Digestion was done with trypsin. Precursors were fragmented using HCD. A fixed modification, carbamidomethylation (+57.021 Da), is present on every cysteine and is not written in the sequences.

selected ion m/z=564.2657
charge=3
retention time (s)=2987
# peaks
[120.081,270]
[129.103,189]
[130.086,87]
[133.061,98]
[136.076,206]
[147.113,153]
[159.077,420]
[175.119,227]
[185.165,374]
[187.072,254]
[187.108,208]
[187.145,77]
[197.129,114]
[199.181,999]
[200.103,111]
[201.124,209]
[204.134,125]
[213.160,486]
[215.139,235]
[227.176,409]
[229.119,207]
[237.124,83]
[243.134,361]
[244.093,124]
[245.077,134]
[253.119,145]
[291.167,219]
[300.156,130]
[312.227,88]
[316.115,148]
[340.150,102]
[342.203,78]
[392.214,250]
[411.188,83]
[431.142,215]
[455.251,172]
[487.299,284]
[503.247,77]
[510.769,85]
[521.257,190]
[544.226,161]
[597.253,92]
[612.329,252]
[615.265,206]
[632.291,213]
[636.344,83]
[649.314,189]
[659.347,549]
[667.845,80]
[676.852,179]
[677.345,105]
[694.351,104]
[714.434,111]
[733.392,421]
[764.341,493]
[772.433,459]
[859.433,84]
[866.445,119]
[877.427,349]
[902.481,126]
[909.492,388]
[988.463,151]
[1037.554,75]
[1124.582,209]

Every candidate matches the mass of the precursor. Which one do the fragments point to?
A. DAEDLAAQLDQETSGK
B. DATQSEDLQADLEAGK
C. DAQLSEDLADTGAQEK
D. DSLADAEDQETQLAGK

A, which is DAEDLAAQLDQETSGK. Matched b and y ions per candidate: 14 for A, 3 for B, 3 for C and 2 for D.

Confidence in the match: 99%
Fragment assignments: [(147.11, "y1 +K"), (204.13, "y2 +G"), (291.17, "y3 +S"), (392.21, "y4 +T"), (521.26, "y5 +E"), (649.31, "y6 +Q"), (764.34, "y7 +D"), (877.43, "y8 +L"), (503.25, "y9^2+ +Q"), (187.07, "b2 +DA"), (316.12, "b3 +E"), (431.14, "b4 +D"), (544.23, "b5 +L"), (615.27, "b6 +A"), (129.10, "y1-H2O"), (130.09, "y1-NH3"), (187.11, "y2-NH3"), (632.29, "y6-NH3"), (988.46, "y9-NH3"), (597.25, "b6-H2O"), (159.08, "a2"), (300.16, "int(DLA)")]
Probable second peptide in the scan: LILEVSQHLGDNVVR [z=3] - y1 175.12, b2 227.18, y4 487.30, y6 659.35, y7 772.43, y8 909.49, y9 1037.55, y10 1124.58